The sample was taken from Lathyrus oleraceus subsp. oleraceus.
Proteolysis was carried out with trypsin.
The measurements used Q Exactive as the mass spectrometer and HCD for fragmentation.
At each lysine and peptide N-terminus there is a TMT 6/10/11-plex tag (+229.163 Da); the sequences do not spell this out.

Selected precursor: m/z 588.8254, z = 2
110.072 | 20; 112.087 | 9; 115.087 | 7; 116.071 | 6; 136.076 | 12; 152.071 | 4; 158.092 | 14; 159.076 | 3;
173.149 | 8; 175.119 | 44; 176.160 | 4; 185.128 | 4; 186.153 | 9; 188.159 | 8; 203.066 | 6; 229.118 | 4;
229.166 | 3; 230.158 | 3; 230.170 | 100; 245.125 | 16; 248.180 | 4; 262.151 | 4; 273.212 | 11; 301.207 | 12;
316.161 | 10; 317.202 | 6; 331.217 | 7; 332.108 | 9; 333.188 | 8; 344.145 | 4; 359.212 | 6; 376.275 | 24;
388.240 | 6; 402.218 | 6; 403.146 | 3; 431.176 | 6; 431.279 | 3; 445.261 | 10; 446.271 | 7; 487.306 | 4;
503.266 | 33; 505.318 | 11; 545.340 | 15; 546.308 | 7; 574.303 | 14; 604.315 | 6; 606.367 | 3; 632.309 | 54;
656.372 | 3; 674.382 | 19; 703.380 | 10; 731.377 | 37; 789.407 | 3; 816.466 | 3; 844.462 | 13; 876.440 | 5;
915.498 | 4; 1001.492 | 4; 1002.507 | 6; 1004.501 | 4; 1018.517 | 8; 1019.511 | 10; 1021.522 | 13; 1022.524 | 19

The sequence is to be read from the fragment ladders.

The precursor appears at m/z 588.8254 with charge 2+; its neutral mass is 1175.636 Da.

y-ion ladder, read starting at the C-terminus, from H2O plus a proton (19.018):
y1 175.119: +156.101 = R
y2 262.151: +87.032 = S
y3 333.188: +71.037 = A
y4 446.271: +113.083 = L/I
y5 545.340: +99.069 = V
y6 674.382: +129.042 = E
y7 789.407: +115.025 = D
y8 876.440: +87.033 = S
MH+ exceeds the last y ion by 300.20, corresponding to A with the terminal +229.16

With a proton (1.007) as the starting point, the b ladder from the N-terminus reads:
b1 301.207: +300.200 = A with the terminal +229.16
b2 388.240: +87.033 = S
b3 503.266: +115.026 = D
b4 632.309: +129.043 = E
b5 731.377: +99.068 = V
b6 844.462: +113.085 = L/I
b7 915.498: +71.036 = A
MH+ less water exceeds the last b ion by 243.13, corresponding to a mass that would fit R + S

Peptide match ASDEVLASR; calc. mass 1175.635 Da. The steps do not tell L from I, so the letters chosen there are not shown by the ladders.

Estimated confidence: 99%
Ion assignments: 175.119 (y1) | 262.151 (y2) | 333.188 (y3) | 446.271 (y4) | 545.340 (y5) | 674.382 (y6) | 789.407 (y7) | 876.440 (y8) | 301.207 (b1) | 388.240 (b2) | 503.266 (b3) | 632.309 (b4) | 731.377 (b5) | 844.462 (b6) | 915.498 (b7) | 158.092 (y1-NH3) | 245.125 (y2-NH3) | 316.161 (y3-NH3) | 656.372 (y6-H2O) | 273.212 (a1) | 604.315 (a4) | 703.380 (a5) | 816.466 (a6) | 159.076 (internal AS) | 185.128 (internal LA) | 203.066 (internal SD) | 229.118 (internal EV) | 332.108 (internal SDE) | 344.145 (internal DEV) | 431.176 (internal SDEV) | 112.087 (Imm-R-NH3) | 230.170 (cleaved tag)